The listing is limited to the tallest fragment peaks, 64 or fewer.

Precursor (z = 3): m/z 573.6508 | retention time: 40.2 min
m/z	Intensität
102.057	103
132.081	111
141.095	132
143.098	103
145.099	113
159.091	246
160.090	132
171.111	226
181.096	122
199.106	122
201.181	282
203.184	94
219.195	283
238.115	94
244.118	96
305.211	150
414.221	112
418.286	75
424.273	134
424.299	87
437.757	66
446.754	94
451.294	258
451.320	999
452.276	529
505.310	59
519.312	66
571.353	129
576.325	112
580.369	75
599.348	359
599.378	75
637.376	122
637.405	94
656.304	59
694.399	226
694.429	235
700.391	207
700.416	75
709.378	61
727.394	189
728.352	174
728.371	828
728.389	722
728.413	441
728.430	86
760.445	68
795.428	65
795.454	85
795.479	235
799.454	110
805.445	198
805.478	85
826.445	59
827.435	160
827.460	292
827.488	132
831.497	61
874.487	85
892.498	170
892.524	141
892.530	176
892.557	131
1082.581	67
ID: [iTRAQ8plex]-FFEVPTGWK[iTRAQ8plex]
Assignment confidence: 0.99
PTMs: an iTRAQ 8-plex tag on the N-terminus and an iTRAQ 8-plex tag on K9; Molecular formula: C70[13C]14H123N17[15N]2O19; Monoisotopic mass: 1717.9653 Da; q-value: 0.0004; Measured neutral mass: 1717.931 Da; Residues whose order the peaks leave open: none
Explained peaks: 451.320 = y1, 728.389 = b3, 452.276 = b1, 599.348 = b2, 827.460 = b4, 159.091 = imm. W, 795.479 = y4, 694.429 = y3, 171.111 = int. PT-CO, 700.391 = a3, 305.211 = tag ion, 892.524 = y5, 424.273 = a1, 571.353 = a2, 199.106 = int. PT, 181.096 = int. PT-H2O, 799.454 = a4, 102.057 = imm. E, 446.754 = y5(2+), 637.405 = y2, 874.487 = y5-H2O, 1082.581 = b7, 437.757 = y5-H2O(2+)

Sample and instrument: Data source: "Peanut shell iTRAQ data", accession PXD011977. organism=Arachis hypogaea. Sample details: run type: fraction series; material: shell; extract: high-pH reversed-phase peptide fraction; itraq channels: mixed treatment conditions. Digestion: trypsin. Tandem mass spectra were obtained on TripleTOF 5600.